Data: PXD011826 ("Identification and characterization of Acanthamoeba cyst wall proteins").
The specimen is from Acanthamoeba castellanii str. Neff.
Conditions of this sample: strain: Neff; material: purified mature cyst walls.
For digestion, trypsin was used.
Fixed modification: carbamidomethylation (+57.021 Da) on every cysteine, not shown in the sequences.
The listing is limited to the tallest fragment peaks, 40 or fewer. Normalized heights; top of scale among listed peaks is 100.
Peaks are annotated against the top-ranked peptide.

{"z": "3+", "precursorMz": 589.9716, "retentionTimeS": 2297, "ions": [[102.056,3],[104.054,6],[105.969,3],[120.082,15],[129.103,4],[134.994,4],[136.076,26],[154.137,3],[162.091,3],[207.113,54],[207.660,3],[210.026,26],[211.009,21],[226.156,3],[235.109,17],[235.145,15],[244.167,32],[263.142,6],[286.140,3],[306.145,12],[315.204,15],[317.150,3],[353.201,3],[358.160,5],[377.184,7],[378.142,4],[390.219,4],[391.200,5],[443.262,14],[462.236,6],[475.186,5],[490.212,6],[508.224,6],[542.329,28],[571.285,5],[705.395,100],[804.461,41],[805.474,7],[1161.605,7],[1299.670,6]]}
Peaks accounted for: imm(E) at 102.056, imm(M) at 104.054, imm(F) at 120.082, y1-H2O at 129.103, imm(Y) at 136.076, a2 at 207.113, y2-H2O at 226.156, b2 at 235.109, y2 at 244.167, b3 at 306.145, y3 at 315.204, y6++ at 353.201, int DEL at 358.160, b4 at 377.184, int YVQ at 391.200, y4 at 443.262, int YVQA at 462.236, int MVDE at 475.186, b5-H2O at 490.212, b5 at 508.224, y5 at 542.329, y6 at 705.395, y7 at 804.461, y10 at 1161.605
Likeliest peptide: SFAAMVDELVYVQAPK (confident, 99%)
Precursor error: +0.9 ppm
Cleavages seen: 11 of 15
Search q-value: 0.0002
Protein match: Phosphoribosyltransferase domain-containing protein (ACA1_183300, L8HAD1)
Measured neutral mass: 1766.893 Da
Order not shown by the fragments: S1-F2, D7-L9, P15-K16